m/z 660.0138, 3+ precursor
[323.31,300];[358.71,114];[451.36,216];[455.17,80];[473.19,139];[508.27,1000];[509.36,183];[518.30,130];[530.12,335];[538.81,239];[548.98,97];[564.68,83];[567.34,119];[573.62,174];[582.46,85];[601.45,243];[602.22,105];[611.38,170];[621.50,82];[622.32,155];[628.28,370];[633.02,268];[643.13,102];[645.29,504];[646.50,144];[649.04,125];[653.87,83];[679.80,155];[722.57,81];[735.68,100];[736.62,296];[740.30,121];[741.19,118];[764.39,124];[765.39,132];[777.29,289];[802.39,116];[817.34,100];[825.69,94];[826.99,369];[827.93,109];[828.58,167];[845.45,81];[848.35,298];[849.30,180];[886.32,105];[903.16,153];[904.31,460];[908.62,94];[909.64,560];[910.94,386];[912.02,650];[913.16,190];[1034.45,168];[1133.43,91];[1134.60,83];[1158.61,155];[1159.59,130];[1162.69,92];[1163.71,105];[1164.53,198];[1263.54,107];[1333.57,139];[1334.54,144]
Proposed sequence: (+304.21)-AS(+27.99)NGDAWVEAHGK(+304.21) (confidence 0.85) / something unlisted (confidence 0.15)
Calculated mass: 1977.0201 Da; Precursor error: -0.3 ppm; Backbone bonds with an ion: 9 of 12; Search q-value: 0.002; Organism: Mus musculus; Residues whose order the peaks leave open: S2-D5
Marked peaks: y3++ (323.31), y4++ (358.71), y1 (451.36), b2-H2O or y6++ (473.19), y2 (508.27), y2 M+1 (509.36), b8++ (567.34), y8++ (601.45), y3-NH3 (628.28), y3 (645.29), b12++ (764.39), b5 (777.29), y12++ (802.39), y5 (845.45), b6 (848.35), b6 M+1 (849.30), b7 (1034.45), b8 (1133.43), b10 (1333.57), b10 M+1 (1334.54)

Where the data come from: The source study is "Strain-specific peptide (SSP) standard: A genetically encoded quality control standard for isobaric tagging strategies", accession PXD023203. Sampled organism(s): Mus musculus. Conditions of this sample: material: liver; mixed channels: liver from 8 mouse strains (129S1/SvImJ, A/J, C57BL/6J, CAST/EiJ, NOD/ShiLtJ, NZO/HlLtJ, PWK/PhJ, WSB/EiJ). Protease for the digest: trypsin. Acquisition: CID on Orbitrap Eclipse. Fragments were measured at unit resolution, so match them within 0.5 m/z.